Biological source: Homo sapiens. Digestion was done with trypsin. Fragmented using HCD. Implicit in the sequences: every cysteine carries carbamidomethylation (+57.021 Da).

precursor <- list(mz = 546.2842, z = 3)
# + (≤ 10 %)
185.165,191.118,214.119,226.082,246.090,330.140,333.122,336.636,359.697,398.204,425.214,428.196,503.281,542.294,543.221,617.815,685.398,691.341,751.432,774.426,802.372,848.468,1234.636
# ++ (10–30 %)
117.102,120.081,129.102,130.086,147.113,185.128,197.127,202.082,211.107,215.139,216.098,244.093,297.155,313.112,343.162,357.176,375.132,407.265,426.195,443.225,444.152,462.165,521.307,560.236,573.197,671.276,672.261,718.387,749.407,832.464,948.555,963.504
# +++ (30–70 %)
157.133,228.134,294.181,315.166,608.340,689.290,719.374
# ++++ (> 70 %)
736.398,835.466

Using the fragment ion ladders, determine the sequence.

Precursor m/z 546.2842, charge 3+, neutral mass 1635.831 Da.

y fragments, read from the C-terminus, starting with one water and one proton (19.018):
y1 147.113: +128.095 = K
y2 294.181: +147.068 = F
y3 407.265: +113.084 = L/I
y4 521.307: +114.042 = N
y5 608.340: +87.033 = S
y6 736.398: +128.058 = Q
y7 835.466: +99.068 = V
y8 948.555: +113.089 = L/I
Remainder from the last y ion to MH+: 688.28 = residues not identified by this step

The b series is read from the N-terminus and starts from a proton (1.007):
b2 228.134: +227.127 = a gap that fits A + R, or L/I + N, or Q + V (order open)
b3 315.166: +87.032 = S
b? 689.290: +374.124 = residues not identified by this step
b? 802.372: +113.082 = L/I

Result: [227.127 Da]S[374.124 Da]LVQSNLFK, incomplete where a mass is shown. L = Leu or Ile.

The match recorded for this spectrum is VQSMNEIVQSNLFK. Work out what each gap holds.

- VQ: calculated 227.127, observed 227.127
- MNE: calculated 374.126, observed 374.124
The peptide's calculated mass is 1635.829 Da.

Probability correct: 99%
Peak identities:
- 120.081: immonium F
- 129.102: y1-H2O
- 130.086: y1-NH3
- 147.113: y1
- 202.082: internal SN
- 211.107: b2-NH3
- 216.098: internal QS
- 226.082: internal NE-H2O
- 228.134: b2
- 244.093: internal NE
- 246.090: internal MN
- 294.181: y2
- 297.155: b3-H2O
- 315.166: b3
- 330.140: internal QSN
- 333.122: internal SMN
- 357.176: internal NEI
- 359.697: y6-H2O^2
- 375.132: internal MNE
- 407.265: y3
- 428.196: b4-H2O
- 443.225: internal QSNL
- 462.165: internal SMNE
- 521.307: y4
- 543.221: b5-NH3
- 608.340: y5
- 671.276: b6-H2O
- 672.261: b6-NH3
- 689.290: b6
- 718.387: y6-H2O
- 719.374: y6-NH3
- 736.398: y6
- 802.372: b7
- 835.466: y7
- 948.555: y8